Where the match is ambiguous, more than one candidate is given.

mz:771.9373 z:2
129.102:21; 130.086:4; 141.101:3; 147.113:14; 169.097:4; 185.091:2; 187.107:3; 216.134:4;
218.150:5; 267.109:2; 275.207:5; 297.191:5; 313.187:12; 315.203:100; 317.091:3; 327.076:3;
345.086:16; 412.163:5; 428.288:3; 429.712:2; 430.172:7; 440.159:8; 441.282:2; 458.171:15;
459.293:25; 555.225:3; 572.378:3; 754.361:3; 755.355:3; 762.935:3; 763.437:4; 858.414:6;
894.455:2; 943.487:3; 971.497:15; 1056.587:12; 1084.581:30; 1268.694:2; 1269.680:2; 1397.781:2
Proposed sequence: RVC(+57.02)EEIAIIPSKK (confidence 0.90)
Theoretical neutral mass: 1541.8599 Da | Precursor error: +0.1 ppm | Intensity explained: 44% | Bond coverage: 5 of 12 | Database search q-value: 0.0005 | Protein: Small ribosomal subunit protein eS17 (RPS17, P08708) | Protein positions: 33-45 | Protein's organism: Homo sapiens | Precursor neutral mass: 1541.860 Da | Order taken from the database: R1-A7, P10-S11
Assigned peaks:
m/z 147.11: y1
m/z 275.21: y2
m/z 459.29: y4
m/z 572.38: y5
m/z 858.41: b7
m/z 429.71: b7²⁺
m/z 971.50: b8
m/z 1084.58: b9
m/z 129.10: y1-H2O
m/z 130.09: y1-NH3
m/z 441.28: y4-H2O
m/z 1269.68: y11-H2O
m/z 1056.59: a9
m/z 762.94: parent-H2O²⁺
m/z 313.19: internal PSK
m/z 763.44: parent-H2O²⁺ M+1

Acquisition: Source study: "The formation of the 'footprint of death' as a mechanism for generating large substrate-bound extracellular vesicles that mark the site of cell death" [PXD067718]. The sample originates from Homo sapiens. Experimental condition: strain: A431; treatment: BH3-mimetic cocktail (ABT-737 plus S63845); dose: 2.5 µM ABT-737, 0.5 µM S63845. Protease: trypsin. Spectra from Orbitrap Eclipse, fragmentation method HCD.